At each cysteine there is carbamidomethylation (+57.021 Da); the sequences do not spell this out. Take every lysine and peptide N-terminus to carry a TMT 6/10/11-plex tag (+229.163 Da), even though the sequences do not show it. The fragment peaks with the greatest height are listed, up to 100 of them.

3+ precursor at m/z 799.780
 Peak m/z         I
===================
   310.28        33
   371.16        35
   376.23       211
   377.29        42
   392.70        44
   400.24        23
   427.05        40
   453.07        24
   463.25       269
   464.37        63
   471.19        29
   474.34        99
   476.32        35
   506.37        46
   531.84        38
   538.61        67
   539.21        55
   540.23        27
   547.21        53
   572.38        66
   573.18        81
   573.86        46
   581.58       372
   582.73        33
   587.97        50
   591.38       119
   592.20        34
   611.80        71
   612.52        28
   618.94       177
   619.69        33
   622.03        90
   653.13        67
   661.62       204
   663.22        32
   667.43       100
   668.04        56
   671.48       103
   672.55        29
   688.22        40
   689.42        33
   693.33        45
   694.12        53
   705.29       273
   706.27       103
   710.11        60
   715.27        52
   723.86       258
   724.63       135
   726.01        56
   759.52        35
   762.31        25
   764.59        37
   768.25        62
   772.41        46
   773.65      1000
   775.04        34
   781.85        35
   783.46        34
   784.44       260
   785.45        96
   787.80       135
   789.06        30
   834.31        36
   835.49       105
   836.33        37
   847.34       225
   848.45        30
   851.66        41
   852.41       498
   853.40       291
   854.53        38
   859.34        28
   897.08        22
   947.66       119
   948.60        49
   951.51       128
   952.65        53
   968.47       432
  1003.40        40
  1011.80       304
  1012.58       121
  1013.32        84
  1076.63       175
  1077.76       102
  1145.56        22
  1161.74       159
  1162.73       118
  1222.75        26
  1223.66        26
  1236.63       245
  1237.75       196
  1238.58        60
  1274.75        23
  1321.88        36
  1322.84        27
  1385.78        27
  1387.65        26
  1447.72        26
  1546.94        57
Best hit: VAGTILYECPLVFNQSK
Probability correct: 99%
Modifications: only the fixed ones
Share of listed intensity explained: 71%
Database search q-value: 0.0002
Neutral mass: 2396.318 Da
Fragment ions: 376.23 [y1], 463.25 [y2], 591.38 [y3], 705.29 [y4], 852.41 [y5], 951.51 [y6], 1161.74 [y8], 581.58 [y8^2], 661.62 [y9^2], 726.01 [y10^2], 400.24 [b2], 671.48 [b5], 784.44 [b6], 947.66 [b7], 474.34 [b7^2], 1076.63 [b8], 1236.63 [b9], 618.94 [b9^2], 667.43 [b10^2], 723.86 [b11^2], 773.65 [b12^2], 847.34 [b13^2], 968.47 [b15^2], 1011.80 [b16^2], 835.49 [y5-NH3], 377.29 [y1+i], 464.37 [y2+i], 592.20 [y3+i], 672.55 [b5+i], 706.27 [y4+i], 785.45 [b6+i], 836.33 [y5-NH3+i], 853.40 [y5+i], 948.60 [b7+i], 952.65 [y6+i], 1077.76 [b8+i], 1162.73 [y8+i], 1237.75 [b9+i]

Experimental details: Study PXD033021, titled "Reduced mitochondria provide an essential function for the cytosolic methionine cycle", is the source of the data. The sample originates from Paratrimastix pyriformis. The sample: material: cells; tmt channels: differential centrifugation subcellular fractions (LOPIT). Protein digestion was performed with trypsin. Instrument: Orbitrap Fusion (fragmentation by CID). Fragment masses are of low resolution, good to about 0.5 m/z.